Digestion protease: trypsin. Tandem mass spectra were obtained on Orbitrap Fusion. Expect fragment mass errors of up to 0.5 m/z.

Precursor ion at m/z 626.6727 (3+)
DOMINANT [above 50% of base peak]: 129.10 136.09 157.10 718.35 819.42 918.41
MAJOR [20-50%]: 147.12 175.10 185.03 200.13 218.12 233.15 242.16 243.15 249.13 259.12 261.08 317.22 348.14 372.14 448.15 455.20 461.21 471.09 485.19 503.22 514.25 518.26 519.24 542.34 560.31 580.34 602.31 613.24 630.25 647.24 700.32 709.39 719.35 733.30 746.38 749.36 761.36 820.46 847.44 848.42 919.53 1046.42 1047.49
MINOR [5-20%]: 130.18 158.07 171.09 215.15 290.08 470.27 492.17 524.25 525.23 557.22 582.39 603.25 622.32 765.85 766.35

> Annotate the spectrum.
{"147.12": "y1 +K", "218.12": "y2 +A", "317.22": "y3 +V", "448.15": "y4 +M", "519.24": "y5 +A", "647.24": "y6 +Q", "718.35": "y7 +A", "819.42": "y8 +T", "918.41": "y9 +V", "524.25": "y10^2+ +K", "580.34": "y11^2+ +L", "709.39": "y13^2+ +EE", "765.85": "y14^2+ +L", "847.44": "y15^2+ +Y", "185.03": "b2 +SP", "348.14": "b3 +Y", "461.21": "b4 +L", "129.10": "y1-18", "200.13": "y2-18", "157.10": "a2", "700.32": "y7-18 or y13-18^2+", "136.09": "Imm-Y", "820.46": "y8 isotope", "919.53": "y9 isotope"}

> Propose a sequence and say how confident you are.
- SPYLEELKVTAQAMVAK (prob. 0.99)